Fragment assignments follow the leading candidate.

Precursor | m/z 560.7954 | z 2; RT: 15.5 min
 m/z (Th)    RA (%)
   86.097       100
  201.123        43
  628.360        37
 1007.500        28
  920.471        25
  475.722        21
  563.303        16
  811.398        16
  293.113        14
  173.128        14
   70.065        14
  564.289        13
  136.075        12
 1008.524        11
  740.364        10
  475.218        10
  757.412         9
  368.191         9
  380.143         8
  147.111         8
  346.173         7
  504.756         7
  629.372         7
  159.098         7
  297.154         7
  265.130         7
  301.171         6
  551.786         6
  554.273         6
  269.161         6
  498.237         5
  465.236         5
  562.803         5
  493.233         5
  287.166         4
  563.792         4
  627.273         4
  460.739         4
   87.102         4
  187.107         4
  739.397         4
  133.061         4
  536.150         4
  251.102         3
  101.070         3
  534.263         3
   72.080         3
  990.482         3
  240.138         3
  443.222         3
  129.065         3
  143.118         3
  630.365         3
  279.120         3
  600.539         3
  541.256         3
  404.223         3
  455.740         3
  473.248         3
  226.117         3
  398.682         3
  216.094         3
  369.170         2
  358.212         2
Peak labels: 147.11: y1 +K, 628.36: y6, 757.41: y7 +E, 920.47: y8 +Y, 460.74: y8 2+, 1007.50: y9 +S, 201.12: b2 +IS, 493.23: b4 +YE, 739.40: y7-H2O, 990.48: y9-NH3, 346.17: b3-H2O, 475.22: b4-H2O, 173.13: a2, 465.24: a4, 551.79: precursor-H2O 2+, 251.10: int. SY, 293.11: int. YE, 380.14: int. SYE, 70.07: immonium P, 86.10: immonium L/I, 136.08: immonium Y
Peptide call: ISYEPAEAIK
Conf.: high
Mods: none
Chemical formula: C51H81N11O17
Error: -4.4 ppm
Explained intensity: 60%
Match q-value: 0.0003
Organism: Methylotuvimicrobium alcaliphilum
Precursor neutral mass: 1119.576 Da
Order not fixed by the main ion series: P5-I9

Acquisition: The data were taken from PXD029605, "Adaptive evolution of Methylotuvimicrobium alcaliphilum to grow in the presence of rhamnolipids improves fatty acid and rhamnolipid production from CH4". Sample from Methylotuvimicrobium alcaliphilum 20Z. Conditions of this sample: material: cells; medium: Pi medium with methane. enzyme=trypsin. The data come from 6550 iFunnel Q-TOF LC/MS.